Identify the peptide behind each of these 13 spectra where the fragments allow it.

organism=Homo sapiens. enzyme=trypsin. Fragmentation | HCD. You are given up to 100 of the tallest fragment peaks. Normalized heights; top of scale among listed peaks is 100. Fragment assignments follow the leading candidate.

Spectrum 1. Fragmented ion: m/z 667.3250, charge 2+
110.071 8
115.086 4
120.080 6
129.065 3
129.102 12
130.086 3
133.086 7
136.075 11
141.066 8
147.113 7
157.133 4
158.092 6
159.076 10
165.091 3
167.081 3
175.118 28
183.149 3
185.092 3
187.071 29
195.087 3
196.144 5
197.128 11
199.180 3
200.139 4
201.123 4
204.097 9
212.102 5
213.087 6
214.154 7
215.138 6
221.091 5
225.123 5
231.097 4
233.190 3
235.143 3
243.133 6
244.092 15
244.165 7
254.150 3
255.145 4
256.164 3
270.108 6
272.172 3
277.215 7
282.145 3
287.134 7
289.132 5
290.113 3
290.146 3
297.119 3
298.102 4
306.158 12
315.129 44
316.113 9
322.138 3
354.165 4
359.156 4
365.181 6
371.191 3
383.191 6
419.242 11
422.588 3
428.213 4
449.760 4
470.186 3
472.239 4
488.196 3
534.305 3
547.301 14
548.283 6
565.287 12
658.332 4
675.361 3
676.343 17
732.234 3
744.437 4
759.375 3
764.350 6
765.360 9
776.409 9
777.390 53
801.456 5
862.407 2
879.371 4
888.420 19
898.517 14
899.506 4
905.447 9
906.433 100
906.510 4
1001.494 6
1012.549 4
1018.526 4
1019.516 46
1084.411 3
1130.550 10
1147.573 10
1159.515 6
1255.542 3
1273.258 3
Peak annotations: 175.118 (y1+) | 306.158 (y2+) | 419.242 (y3+) | 547.301 (y4+) | 676.343 (y5+) | 777.390 (y6+) | 906.433 (y7+) | 1019.516 (y8+) | 1147.573 (y9+) | 187.071 (b2+) | 315.129 (b3+) | 428.213 (b4+) | 158.092 (y1-NH3+) | 289.132 (y2-NH3+) | 759.375 (y6-H2O+) | 888.420 (y7-H2O+) | 1130.550 (y9-NH3+) | 565.287 (y9-H2O++) | 297.119 (b3-H2O+) | 298.102 (b3-NH3+) | 159.076 (a2+) | 287.134 (a3+) | 213.087 (int ET-H2O) | 215.138 (int IE-CO) | 225.123 (int IE-H2O) | 231.097 (int ET) | 243.133 (int IE) | 244.092 (int DQ) | 359.156 (int TQ[+0.9840]Q) | 371.191 (int QIE) | 472.239 (int QIET) | 488.196 (int ETQ[+0.9840]Q)
Match: ADQIETQ[+0.9840]QLMR [85%]; or ADQIETQQ[+0.9840]LMR [15%]
The fragments leave the site open.
Monoisotopic mass: 1332.6344 Da; Precursor error: +0.8 ppm

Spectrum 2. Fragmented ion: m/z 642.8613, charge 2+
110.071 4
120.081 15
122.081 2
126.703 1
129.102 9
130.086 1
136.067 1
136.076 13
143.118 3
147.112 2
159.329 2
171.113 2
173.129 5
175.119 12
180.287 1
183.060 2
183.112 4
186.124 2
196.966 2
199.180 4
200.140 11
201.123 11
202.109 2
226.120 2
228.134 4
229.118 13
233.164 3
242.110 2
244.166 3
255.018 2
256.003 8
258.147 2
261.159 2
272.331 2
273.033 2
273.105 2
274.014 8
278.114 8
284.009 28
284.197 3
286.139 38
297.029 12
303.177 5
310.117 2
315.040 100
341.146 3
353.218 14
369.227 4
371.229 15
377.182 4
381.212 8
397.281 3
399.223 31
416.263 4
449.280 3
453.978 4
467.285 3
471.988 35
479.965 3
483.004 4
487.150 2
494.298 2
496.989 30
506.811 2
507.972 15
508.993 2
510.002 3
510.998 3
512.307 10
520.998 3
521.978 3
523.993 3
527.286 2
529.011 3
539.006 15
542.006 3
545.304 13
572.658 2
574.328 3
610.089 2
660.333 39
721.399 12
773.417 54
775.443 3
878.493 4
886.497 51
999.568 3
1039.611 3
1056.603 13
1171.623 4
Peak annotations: 175.119 (y1+) | 303.177 (y2+) | 416.263 (y3+) | 545.304 (y4+) | 660.333 (y5+) | 773.417 (y6+) | 886.497 (y7+) | 1056.603 (y9+) | 1171.623 (y10+) | 229.118 (b2+) | 286.139 (b3+) | 399.223 (b4+) | 512.307 (b5+) | 381.212 (b4-H2O+) | 494.298 (b5-H2O+) | 201.123 (a2+) | 258.147 (a3+) | 371.229 (a4+) | 284.197 (int GLL) | 397.281 (int GLLI)
Match: IDGLLIDQ[+0.9840]IQR [99%]
Monoisotopic mass: 1283.7085 Da; Precursor error: -0.4 ppm; Organism: Homo sapiens

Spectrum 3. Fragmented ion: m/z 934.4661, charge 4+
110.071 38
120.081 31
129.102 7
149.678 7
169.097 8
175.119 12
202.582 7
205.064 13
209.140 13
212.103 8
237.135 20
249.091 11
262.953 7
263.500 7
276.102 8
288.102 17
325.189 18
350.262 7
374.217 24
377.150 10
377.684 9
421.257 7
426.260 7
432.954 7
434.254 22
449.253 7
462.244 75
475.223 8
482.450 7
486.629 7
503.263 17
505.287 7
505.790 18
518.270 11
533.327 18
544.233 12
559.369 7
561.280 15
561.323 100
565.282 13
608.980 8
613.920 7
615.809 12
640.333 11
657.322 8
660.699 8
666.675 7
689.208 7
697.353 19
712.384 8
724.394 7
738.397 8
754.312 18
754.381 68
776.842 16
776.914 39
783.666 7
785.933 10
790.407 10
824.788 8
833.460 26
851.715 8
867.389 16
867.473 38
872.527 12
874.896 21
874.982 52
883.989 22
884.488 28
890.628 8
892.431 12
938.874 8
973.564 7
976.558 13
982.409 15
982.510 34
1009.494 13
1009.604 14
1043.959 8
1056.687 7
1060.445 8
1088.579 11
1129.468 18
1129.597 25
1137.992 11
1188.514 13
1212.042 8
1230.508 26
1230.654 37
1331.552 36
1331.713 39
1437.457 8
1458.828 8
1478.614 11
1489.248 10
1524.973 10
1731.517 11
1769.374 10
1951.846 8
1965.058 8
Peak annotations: 175.119 (y1+) | 374.217 (y3+) | 503.263 (y4+) | 640.333 (y5+) | 697.353 (y6+) | 377.684 (y7++) | 565.282 (y10++) | 615.809 (y11++) | 657.322 (y12-H2O++) | 561.280 (b5-NH3+) | 129.102 (a1+) | 110.071 (immonium H) | 120.081 (immonium F)
Match: [+43.0058]-LGQHVPTLHPTSEELTIAGMTFTTFDLGGHEQAR [60%]

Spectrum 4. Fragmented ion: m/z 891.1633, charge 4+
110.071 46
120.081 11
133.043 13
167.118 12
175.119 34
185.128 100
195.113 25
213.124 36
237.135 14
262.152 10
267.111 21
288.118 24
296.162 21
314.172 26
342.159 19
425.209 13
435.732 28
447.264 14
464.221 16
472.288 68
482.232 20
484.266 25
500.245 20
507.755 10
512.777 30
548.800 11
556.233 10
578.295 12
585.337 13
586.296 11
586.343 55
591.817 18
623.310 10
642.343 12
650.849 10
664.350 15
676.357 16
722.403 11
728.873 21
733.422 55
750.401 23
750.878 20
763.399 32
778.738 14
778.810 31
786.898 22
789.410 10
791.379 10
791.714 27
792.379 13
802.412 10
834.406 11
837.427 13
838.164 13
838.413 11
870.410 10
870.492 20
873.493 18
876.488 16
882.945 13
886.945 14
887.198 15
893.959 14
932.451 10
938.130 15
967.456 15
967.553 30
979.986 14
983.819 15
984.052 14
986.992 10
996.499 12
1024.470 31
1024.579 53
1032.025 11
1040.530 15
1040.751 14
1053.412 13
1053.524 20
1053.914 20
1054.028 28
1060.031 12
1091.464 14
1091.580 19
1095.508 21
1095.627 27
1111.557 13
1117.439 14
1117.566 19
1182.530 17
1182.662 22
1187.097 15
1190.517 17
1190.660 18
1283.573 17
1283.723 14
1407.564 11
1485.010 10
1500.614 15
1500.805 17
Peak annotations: 175.119 (y1+) | 262.152 (y2+) | 472.288 (y4+) | 435.732 (y7++) | 484.266 (y8++) | 512.777 (y9++) | 213.124 (b2+) | 314.172 (b3+) | 500.245 (b5+) | 1190.517 (b22++) | 195.113 (b2-H2O+) | 296.162 (b3-H2O+) | 425.209 (b4-H2O+) | 482.232 (b5-H2O+) | 185.128 (a2+) | 288.118 (int TEG) | 342.159 (int HGF) | 110.071 (immonium H) | 120.081 (immonium F) | 133.043 (immonium C(cam))
Match: [+42.0106]-GLTEGLHGFHVHEFGDNTAGC[+57.0215]TSAGPHFNPLSR [90%]
Monoisotopic mass: 3560.6280 Da; Precursor error: -1.1 ppm; Organism: Homo sapiens

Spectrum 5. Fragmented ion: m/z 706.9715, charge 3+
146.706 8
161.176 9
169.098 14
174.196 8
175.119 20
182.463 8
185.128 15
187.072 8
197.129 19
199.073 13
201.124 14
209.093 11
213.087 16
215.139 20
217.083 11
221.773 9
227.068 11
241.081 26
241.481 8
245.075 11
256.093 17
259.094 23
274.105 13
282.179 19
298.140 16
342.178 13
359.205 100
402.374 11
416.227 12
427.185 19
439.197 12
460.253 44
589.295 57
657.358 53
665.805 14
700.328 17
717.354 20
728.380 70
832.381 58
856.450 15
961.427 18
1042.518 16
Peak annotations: 175.119 (y1+) | 359.205 (y3+) | 460.253 (y4+) | 589.295 (y5+) | 717.354 (y6+) | 832.381 (y7+) | 961.427 (y8+) | 201.124 (b2+) | 342.178 (y3-NH3+) | 169.098 (int PA) | 187.072 (int EG) | 199.073 (int SE-H2O) | 217.083 (int SE) | 227.068 (int ED-H2O) | 241.081 (int EE-H2O) | 245.075 (int ED) | 256.093 (int SEG-H2O) | 259.094 (int EE) | 274.105 (int SEG) | 298.140 (int Q[+0.9840]PA) | 427.185 (int Q[+0.9840]PAE)
Match: LSEGSQ[+0.9840]PAEEEEDQETPSR [60%]; or LSEGSQPAEEEEDQETPSR with an M+1 precursor [35%]
The extra dalton could be deamidation or an isotope peak.
Organism: Homo sapiens

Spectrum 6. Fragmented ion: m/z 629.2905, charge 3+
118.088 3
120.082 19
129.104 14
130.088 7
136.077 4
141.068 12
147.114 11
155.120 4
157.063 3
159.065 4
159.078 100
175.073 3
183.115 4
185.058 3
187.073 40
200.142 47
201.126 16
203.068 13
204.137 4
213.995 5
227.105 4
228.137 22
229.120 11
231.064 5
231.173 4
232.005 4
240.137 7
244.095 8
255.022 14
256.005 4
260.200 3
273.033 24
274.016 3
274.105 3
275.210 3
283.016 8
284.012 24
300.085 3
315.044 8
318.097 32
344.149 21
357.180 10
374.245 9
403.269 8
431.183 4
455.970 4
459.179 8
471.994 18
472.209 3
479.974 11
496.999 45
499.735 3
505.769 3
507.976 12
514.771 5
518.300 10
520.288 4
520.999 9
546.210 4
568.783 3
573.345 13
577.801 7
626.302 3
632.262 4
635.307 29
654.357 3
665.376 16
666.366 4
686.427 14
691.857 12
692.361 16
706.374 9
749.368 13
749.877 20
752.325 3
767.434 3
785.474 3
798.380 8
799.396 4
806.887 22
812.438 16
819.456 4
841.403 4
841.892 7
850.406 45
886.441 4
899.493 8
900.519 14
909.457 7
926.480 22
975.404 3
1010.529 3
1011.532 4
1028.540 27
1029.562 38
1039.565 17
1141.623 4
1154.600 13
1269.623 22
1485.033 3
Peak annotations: 147.114 (y1+) | 275.210 (y2+) | 403.269 (y3+) | 518.300 (y4+) | 665.376 (y5+) | 812.438 (y6+) | 926.480 (y7+) | 1039.565 (y8+) | 520.288 (y8++) | 1154.600 (y9+) | 577.801 (y9++) | 1269.623 (y10+) | 635.307 (y10++) | 691.857 (y11++) | 749.368 (y12++) | 806.887 (y13++) | 850.406 (y14++) | 187.073 (b2+) | 274.105 (b3+) | 129.104 (y1-H2O+) | 130.088 (y1-NH3+) | 909.457 (y7-NH3+) | 626.302 (y10-H2O++) | 798.380 (y13-NH3++) | 841.403 (y14-H2O++) | 841.892 (y14-NH3++) | 159.078 (a2+) | 300.085 (int SDD-H2O) | 318.097 (int SDD) | 344.149 (int DDL) | 431.183 (int SDDL) | 459.179 (int DDLD) | 120.082 (immonium F) | 692.361 (y11++ M+1) | 749.877 (y12++ M+1)
Match: DASDDLDDLNFFN[+0.9840]QKK [95%]
Monoisotopic mass: 1884.8378 Da; Precursor error: +6.3 ppm; Organism: Homo sapiens

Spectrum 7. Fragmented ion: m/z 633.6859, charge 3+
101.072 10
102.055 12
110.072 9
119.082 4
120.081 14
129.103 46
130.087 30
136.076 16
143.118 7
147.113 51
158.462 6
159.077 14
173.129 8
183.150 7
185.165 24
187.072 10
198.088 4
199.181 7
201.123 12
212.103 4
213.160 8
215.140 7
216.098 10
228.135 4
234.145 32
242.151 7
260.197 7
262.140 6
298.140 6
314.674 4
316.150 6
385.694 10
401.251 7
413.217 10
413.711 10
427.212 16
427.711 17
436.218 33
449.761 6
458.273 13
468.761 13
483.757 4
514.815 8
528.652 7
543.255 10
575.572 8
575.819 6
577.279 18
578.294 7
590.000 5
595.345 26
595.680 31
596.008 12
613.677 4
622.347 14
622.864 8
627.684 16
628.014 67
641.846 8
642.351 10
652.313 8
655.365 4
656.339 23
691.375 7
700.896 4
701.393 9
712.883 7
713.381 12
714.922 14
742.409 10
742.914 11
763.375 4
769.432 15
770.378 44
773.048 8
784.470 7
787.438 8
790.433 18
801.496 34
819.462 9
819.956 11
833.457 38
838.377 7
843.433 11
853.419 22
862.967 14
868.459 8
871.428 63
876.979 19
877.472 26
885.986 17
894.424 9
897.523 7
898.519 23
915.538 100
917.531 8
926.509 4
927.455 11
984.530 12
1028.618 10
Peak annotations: 147.113 (y1+) | 234.145 (y2+) | 801.496 (y7+) | 401.251 (y7++) | 915.538 (y8+) | 458.273 (y8++) | 1028.618 (y9+) | 514.815 (y9++) | 528.652 (y14+++) | 595.345 (y16+++) | 187.072 (b2+) | 543.255 (b5+) | 656.339 (b6+) | 770.378 (b7+) | 385.694 (b7++) | 871.428 (b8+) | 436.218 (b8++) | 578.294 (b11++) | 712.883 (b13++) | 769.432 (b14++) | 833.457 (b15++) | 876.979 (b16++) | 129.103 (y1-H2O+) | 130.087 (y1-NH3+) | 784.470 (y7-NH3+) | 897.523 (y8-H2O+) | 898.519 (y8-NH3+) | 449.761 (y8-NH3++) | 853.419 (b8-H2O+) | 427.212 (b8-H2O++) | 483.757 (b9-H2O++) | 868.459 (b16-NH3++) | 159.077 (a2+) | 843.433 (a8+) | 627.684 (p-H2O+++) | 628.014 (p-NH3+++) | 198.088 (int NT-H2O) | 215.140 (int TL) | 216.098 (int NT) | 228.135 (int IN) | 242.151 (int LQ) | 101.072 (immonium Q) | 102.055 (immonium E) | 427.711 (b8-H2O++ M+1) | 595.680 (y16+++ M+1) | 713.381 (b13++ M+1)
Match: DAERAINTLNGLRLQSK [99%]
Monoisotopic mass: 1898.0334 Da; Precursor error: +1.3 ppm; Organism: Homo sapiens

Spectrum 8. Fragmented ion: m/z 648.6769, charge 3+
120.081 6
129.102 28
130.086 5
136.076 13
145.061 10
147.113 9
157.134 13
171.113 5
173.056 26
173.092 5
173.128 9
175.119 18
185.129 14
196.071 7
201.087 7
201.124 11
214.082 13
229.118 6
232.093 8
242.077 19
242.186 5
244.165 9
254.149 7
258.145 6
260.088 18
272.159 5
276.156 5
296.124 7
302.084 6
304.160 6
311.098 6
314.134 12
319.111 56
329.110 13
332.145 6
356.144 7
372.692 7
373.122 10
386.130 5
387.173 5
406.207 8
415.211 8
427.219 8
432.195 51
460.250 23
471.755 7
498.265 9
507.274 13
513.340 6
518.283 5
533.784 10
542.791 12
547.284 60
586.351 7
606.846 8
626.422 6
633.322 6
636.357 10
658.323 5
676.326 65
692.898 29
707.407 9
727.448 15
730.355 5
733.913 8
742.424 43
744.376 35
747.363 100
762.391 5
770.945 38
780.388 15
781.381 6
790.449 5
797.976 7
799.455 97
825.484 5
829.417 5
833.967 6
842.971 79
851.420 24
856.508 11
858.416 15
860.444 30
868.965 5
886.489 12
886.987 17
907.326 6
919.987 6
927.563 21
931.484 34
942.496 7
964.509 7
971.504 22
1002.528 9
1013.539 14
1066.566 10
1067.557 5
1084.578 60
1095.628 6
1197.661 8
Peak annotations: 175.119 (y1+) | 304.160 (y2+) | 460.250 (y4+) | 547.284 (y5+) | 676.326 (y6+) | 747.363 (y7+) | 860.444 (y8+) | 931.484 (y9+) | 1002.528 (y10+) | 636.357 (y12++) | 692.898 (y13++) | 770.945 (y15++) | 799.455 (y16++) | 842.971 (y17++) | 886.489 (y18++) | 173.056 (b2+) | 260.088 (b3+) | 829.417 (b9+) | 415.211 (b9++) | 942.496 (b10+) | 471.755 (b10++) | 1013.539 (b11+) | 507.274 (b11++) | 1084.578 (b12+) | 542.791 (b12++) | 1197.661 (b13+) | 733.913 (y14-NH3++) | 790.449 (y16-H2O++) | 833.967 (y17-H2O++) | 242.077 (b3-H2O+) | 329.110 (b4-H2O+) | 386.130 (b5-H2O+) | 406.207 (b9-H2O++) | 498.265 (b11-H2O++) | 1066.566 (b12-H2O+) | 1067.557 (b12-NH3+) | 533.784 (b12-H2O++) | 762.391 (b17-H2O++) | 145.061 (a2+) | 232.093 (a3+) | 157.134 (int LA-CO) | 173.092 (int AE-CO) | 185.129 (int LA) | 201.087 (int AE) | 201.124 (int VE-CO) | 229.118 (int VE) | 886.987 (y18++ M+1)
Match: DGSSGGVIRLAAIAESGVER [99%]
Monoisotopic mass: 1943.0072 Da; Precursor error: +0.8 ppm; Organism: Homo sapiens

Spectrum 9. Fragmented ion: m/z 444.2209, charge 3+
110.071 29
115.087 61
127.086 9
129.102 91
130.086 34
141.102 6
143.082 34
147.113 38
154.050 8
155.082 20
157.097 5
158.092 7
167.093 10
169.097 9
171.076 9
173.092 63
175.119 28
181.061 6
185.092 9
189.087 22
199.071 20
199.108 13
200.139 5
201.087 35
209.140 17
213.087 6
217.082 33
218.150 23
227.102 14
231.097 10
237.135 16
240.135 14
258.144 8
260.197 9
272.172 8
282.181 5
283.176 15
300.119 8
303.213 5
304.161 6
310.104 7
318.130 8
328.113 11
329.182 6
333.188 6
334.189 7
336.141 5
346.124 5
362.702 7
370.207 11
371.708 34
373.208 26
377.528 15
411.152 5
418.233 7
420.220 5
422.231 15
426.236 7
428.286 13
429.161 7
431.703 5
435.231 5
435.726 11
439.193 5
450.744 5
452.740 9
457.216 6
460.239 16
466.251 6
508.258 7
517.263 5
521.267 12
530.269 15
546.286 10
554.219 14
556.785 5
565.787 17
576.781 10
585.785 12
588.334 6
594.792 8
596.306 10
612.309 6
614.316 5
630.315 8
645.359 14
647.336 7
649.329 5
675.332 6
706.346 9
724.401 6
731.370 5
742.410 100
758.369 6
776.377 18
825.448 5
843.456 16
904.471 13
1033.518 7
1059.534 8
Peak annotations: 147.113 (y1+) | 373.208 (y3+) | 460.239 (y4+) | 588.334 (y5+) | 645.359 (y6+) | 742.410 (y7+) | 371.708 (y7++) | 843.456 (y8+) | 422.231 (y8++) | 1059.534 (y10+) | 530.269 (y10++) | 594.792 (y11++) | 630.315 (y12++) | 143.082 (b2+) | 129.102 (y1-H2O+) | 130.086 (y1-NH3+) | 258.144 (y2-H2O+) | 724.401 (y7-H2O+) | 362.702 (y7-H2O++) | 825.448 (y8-H2O+) | 521.267 (y10-H2O++) | 585.785 (y11-H2O++) | 115.087 (a2+) | 283.176 (int PGK) | 300.119 (int SET-H2O) | 318.130 (int SET) | 328.113 (int ESE-H2O) | 346.124 (int ESE) | 370.207 (int PGKS) | 596.306 (int PGKSPE)
Match: AAESETPGKSPEK [99%]
Monoisotopic mass: 1329.6412 Da; Precursor error: -0.3 ppm; Organism: Homo sapiens

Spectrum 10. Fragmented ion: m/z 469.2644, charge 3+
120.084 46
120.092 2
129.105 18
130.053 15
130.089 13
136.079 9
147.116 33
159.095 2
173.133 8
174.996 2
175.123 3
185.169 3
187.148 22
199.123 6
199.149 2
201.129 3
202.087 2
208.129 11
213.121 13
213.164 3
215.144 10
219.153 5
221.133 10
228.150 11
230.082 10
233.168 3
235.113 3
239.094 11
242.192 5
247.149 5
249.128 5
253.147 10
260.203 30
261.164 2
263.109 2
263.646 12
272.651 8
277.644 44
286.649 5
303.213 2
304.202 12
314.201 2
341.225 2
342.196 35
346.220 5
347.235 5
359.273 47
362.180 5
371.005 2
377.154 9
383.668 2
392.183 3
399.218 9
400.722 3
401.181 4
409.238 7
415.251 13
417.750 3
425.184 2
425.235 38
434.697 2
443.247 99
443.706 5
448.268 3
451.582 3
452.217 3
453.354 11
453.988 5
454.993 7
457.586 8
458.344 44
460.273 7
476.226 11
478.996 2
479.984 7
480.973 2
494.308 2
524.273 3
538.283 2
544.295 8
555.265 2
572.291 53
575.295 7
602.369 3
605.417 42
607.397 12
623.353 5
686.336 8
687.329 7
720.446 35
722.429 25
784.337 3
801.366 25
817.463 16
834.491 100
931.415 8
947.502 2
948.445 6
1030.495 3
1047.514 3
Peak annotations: 686.336 (b6+) | 801.366 (b7+) | 948.445 (b8+) | 1047.514 (b9+) | 784.337 (b7-NH3+) | 392.183 (b7-H2O++) | 931.415 (b8-NH3+) | 1030.495 (b9-NH3+) | 120.084 (immonium F)
Match: RATLEN[+0.9840]DFVVLK [90%]
Monoisotopic mass: 1404.7613 Da; Precursor error: +7.2 ppm; Organism: Homo sapiens

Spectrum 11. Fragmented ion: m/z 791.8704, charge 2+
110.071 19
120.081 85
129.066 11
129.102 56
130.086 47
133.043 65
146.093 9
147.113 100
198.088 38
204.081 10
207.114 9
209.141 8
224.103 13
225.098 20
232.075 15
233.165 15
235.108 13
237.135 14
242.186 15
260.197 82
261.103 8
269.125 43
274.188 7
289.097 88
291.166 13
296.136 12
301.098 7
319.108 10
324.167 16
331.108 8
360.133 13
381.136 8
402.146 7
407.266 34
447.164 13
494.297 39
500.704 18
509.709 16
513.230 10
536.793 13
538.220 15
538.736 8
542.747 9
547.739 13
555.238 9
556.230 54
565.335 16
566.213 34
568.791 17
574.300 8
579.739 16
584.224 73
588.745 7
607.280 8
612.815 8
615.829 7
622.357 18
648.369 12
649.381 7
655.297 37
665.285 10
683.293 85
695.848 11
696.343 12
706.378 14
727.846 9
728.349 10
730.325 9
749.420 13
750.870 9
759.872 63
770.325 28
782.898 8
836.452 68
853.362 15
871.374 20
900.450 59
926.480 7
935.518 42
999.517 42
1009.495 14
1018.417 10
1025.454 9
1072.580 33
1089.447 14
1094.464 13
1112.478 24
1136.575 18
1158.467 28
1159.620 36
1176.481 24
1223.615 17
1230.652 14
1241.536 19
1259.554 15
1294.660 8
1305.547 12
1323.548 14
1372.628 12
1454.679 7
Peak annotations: 147.113 (y1+) | 260.197 (y2+) | 407.266 (y3+) | 494.297 (y4+) | 565.335 (y5+) | 900.450 (y8+) | 999.517 (y9+) | 1136.575 (y10+) | 568.791 (y10++) | 1223.615 (y11+) | 1454.679 (y13+) | 727.846 (y13++) | 129.066 (b2+) | 289.097 (b3+) | 360.133 (b4+) | 447.164 (b5+) | 584.224 (b6+) | 683.293 (b7+) | 770.325 (b8+) | 871.374 (b9+) | 1018.417 (b10+) | 509.709 (b10++) | 1089.447 (b11+) | 1176.481 (b12+) | 588.745 (b12++) | 1323.548 (b13+) | 129.102 (y1-H2O+) | 130.086 (y1-NH3+) | 242.186 (y2-H2O+) | 648.369 (y6-CH4SO+) | 749.420 (y7-CH4SO+) | 836.452 (y8-CH4SO+) | 935.518 (y9-CH4SO+) | 1072.580 (y10-CH4SO+) | 536.793 (y10-CH4SO++) | 1230.652 (y12-CH4SO+) | 695.848 (y13-CH4SO++) | 566.213 (b6-H2O+) | 665.285 (b7-H2O+) | 853.362 (b9-H2O+) | 500.704 (b10-H2O++) | 1025.454 (b11-CH4SO+) | 1112.478 (b12-CH4SO+) | 1158.467 (b12-H2O+) | 579.739 (b12-H2O++) | 1259.554 (b13-CH4SO+) | 1305.547 (b13-H2O+) | 1372.628 (b14-CH4SO+) | 261.103 (a3+) | 556.230 (a6+) | 655.297 (a7+) | 759.872 (p-CH4SO++) | 204.081 (int AC[+57.0215]-CO) | 207.114 (int SF-CO) | 209.141 (int HV-CO) | 225.098 (int SH) | 232.075 (int AC[+57.0215]) | 235.108 (int SF) | 237.135 (int HV) | 296.136 (int ASH) | 301.098 (int C[+57.0215]AS-H2O) | 319.108 (int C[+57.0215]AS) | 324.167 (int SHV) | 110.071 (immonium H) | 120.081 (immonium F) | 133.043 (immonium C(cam)) | 728.349 (y13++ M+1)
Match: GAC[+57.0215]ASHVSTM[+15.9949]ASFLK [99%]
Monoisotopic mass: 1581.7279 Da; Precursor error: -1.1 ppm; Organism: Homo sapiens

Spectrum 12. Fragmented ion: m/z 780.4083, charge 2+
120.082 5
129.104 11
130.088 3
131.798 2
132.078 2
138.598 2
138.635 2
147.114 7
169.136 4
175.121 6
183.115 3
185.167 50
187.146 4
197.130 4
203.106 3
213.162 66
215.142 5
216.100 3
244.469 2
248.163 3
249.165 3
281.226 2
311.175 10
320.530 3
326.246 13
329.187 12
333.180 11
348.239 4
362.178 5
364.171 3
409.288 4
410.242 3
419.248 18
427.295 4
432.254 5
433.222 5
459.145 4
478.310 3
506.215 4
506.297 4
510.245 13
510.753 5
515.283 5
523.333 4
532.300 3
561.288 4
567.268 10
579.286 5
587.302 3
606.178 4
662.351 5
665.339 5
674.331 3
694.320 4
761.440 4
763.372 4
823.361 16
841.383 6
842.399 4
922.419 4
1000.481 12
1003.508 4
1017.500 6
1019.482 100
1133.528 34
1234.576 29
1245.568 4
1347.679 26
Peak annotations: 147.114 (y1+) | 333.180 (y3+) | 432.254 (y4+) | 561.288 (y5+) | 1133.528 (y10+) | 567.268 (y10++) | 1234.576 (y11+) | 674.331 (y12++) | 213.162 (b2+) | 326.246 (b3+) | 427.295 (b4+) | 129.104 (y1-H2O+) | 130.088 (y1-NH3+) | 1000.481 (y9-H2O+) | 409.288 (b4-H2O+) | 185.167 (a2+)
Match: IVLTN[+0.9840]PVC[+57.0215]TEVGEK [90%]
Monoisotopic mass: 1558.7913 Da; Precursor error: +6.9 ppm

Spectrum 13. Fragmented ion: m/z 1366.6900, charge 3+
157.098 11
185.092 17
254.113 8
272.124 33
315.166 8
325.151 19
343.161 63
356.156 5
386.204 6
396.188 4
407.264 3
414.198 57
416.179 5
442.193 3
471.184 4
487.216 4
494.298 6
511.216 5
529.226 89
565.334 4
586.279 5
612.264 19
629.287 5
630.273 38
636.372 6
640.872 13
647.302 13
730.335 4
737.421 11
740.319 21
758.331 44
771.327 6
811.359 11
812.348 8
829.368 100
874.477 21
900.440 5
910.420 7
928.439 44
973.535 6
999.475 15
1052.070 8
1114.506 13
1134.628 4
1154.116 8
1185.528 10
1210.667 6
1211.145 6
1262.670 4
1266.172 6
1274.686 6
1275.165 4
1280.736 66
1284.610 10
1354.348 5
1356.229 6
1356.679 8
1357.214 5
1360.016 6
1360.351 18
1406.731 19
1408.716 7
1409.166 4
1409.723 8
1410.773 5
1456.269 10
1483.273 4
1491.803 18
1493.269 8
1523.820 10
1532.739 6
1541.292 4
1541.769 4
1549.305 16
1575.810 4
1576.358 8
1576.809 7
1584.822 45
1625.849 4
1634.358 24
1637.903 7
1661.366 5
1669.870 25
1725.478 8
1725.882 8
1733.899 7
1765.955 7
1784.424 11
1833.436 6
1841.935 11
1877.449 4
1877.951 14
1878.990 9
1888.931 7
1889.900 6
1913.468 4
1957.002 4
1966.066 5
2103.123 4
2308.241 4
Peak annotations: 407.264 (y3+) | 494.298 (y4+) | 565.334 (y5+) | 636.372 (y6+) | 737.421 (y7+) | 874.477 (y8+) | 973.535 (y9+) | 1280.736 (y12+) | 640.872 (y12++) | 1523.820 (y14+) | 1765.955 (y16+) | 1966.066 (y18+) | 2103.123 (y19+) | 1052.070 (y19++) | 1154.116 (y21++) | 1210.667 (y22++) | 1274.686 (y23++) | 1356.229 (y24++) | 1406.731 (y25++) | 1456.269 (y26++) | 1491.803 (y27++) | 1549.305 (y28++) | 1584.822 (y29++) | 1634.358 (y30++) | 1669.870 (y31++) | 1733.899 (y32++) | 1784.424 (y33++) | 1841.935 (y34++) | 1877.449 (y35++) | 416.179 (b5+) | 1266.172 (y23-NH3++) | 1483.273 (y27-NH3++) | 1575.810 (y29-H2O++) | 1625.849 (y30-NH3++) | 1661.366 (y31-NH3++) | 1833.436 (y34-NH3++) | 1877.951 (y35++ M+1)
Match: [+42.0106]-SGSAADTQAVADAVTYQLGFHSIELNEPPLVHTAASLFK [99%]
Monoisotopic mass: 4097.0382 Da; Precursor error: +2.4 ppm; Organism: Homo sapiens